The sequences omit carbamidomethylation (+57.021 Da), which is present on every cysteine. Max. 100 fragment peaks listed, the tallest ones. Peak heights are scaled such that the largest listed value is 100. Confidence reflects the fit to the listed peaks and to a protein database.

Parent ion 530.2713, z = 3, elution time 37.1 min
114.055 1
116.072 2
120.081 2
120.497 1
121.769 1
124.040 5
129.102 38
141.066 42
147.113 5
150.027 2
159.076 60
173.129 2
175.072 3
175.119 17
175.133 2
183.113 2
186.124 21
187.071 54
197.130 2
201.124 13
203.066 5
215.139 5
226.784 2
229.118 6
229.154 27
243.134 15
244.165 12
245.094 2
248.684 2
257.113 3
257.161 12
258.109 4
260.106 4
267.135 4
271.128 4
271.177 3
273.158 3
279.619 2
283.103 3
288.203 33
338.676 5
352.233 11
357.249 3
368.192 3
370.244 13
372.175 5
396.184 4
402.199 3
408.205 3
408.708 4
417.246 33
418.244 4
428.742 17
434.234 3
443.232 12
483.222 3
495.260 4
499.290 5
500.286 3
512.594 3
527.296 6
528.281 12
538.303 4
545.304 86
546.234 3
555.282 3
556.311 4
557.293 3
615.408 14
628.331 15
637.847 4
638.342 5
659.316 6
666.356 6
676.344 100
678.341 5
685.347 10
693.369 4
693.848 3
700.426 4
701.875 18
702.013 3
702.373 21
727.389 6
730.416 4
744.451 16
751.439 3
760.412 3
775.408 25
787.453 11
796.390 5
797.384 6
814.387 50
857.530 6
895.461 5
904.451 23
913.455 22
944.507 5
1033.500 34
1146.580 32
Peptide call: GEAGKLEEVMQELR, near certain
Chemical formula: C66H113N19O24S
Precursor mass error: -0.4 ppm
Matched intensity: 68%
Bonds covered: 12 of 13
Protein match: Coronin-1B (CORO1B, Q9BR76)
Location: 448-461
Observed mass: 1587.792 Da
Stretches of unproven order: G1-E2
Interpreted peaks:
a2 159.08
y1 175.12
int GK 186.12
b2 187.07
int EV-28 201.12
int LE-28 215.14
int EV 229.12
int LE 243.13
int AGK 257.16
b3 258.11
int MQ 260.11
y2-17 271.18
y4^2+ 273.16
y2 288.20
y5^2+ 338.68
int AGKL 370.24
int LEE 372.18
y3 417.25
b5 443.23
y4-18 527.30
y4-17 528.28
b6-18 538.30
y4 545.30
b6 556.31
y10^2+ 637.85
y5-17 659.32
y11^2+ 666.36
y5 676.34
b7 685.35
y12-17^2+ 693.37
y12^2+ 701.88
y12^2+ isotope 702.37
y6 775.41
b8-18 796.39
b8 814.39
b9-18 895.46
y7 904.45
b9 913.46
y8 1033.50
y9 1146.58

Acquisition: Species of origin: Homo sapiens. Fragmentation mode: HCD.